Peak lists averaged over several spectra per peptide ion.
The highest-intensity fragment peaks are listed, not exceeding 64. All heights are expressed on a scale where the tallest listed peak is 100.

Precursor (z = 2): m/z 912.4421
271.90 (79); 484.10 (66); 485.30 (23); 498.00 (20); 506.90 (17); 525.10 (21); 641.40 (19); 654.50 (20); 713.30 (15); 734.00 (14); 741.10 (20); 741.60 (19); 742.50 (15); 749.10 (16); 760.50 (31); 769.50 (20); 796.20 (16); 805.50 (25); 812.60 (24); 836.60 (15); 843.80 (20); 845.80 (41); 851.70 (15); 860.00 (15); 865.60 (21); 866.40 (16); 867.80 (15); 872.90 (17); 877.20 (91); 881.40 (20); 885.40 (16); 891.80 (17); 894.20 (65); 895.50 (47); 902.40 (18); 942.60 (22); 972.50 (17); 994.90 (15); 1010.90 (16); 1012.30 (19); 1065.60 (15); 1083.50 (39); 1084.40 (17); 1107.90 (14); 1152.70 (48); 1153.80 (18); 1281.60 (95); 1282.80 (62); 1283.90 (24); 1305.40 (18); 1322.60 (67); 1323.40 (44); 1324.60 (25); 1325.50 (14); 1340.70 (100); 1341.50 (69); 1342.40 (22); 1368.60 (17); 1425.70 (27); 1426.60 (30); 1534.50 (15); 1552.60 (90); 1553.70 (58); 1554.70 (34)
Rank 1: VDLAGSPDQEASGLPDPR (almost certain)
Mods: none; Calculated monoisotopic mass: 1822.8697 Da; Intensity explained: 51%; Bond coverage: 10 of 17; Protein: G-protein-signaling modulator 1 (Gpsm1, Q9R080); Residues: 648-665; Taxon: Rattus norvegicus; Order not fixed by the main ion series: V1-D2, P7-E10, G13-L14, P15-D16, P17-R18
Peak assignments: {"y2+ +PR": 271.90, "y4+ +PD": 484.10, "y6+ +GL": 654.50, "y7+ +S": 741.60, "y8+ +A": 812.60, "y12+": 1281.60, "y12++": 641.40, "y13+ +S": 1368.60, "y14+ +G": 1425.70, "y14++": 713.30, "y15++ +A": 749.10, "y16++ +L": 805.50, "b10+": 1012.30, "b11+ +A": 1083.50, "b14+ +SGL": 1340.70, "b16+ +PD": 1552.60, "b6-H2O+": 525.10, "b11-H2O+": 1065.60, "b14-H2O+": 1322.60, "y4+ 13C": 485.30, "b11+ 13C": 1084.40, "b14-H2O+ 13C": 1323.40, "b14+ 13C": 1341.50, "y14+ 13C": 1426.60, "b16+ 13C": 1553.70}

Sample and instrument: The sample originates from Rattus norvegicus. Fragmentation by CID. Fragments were measured at unit resolution, so match them within 0.5 m/z.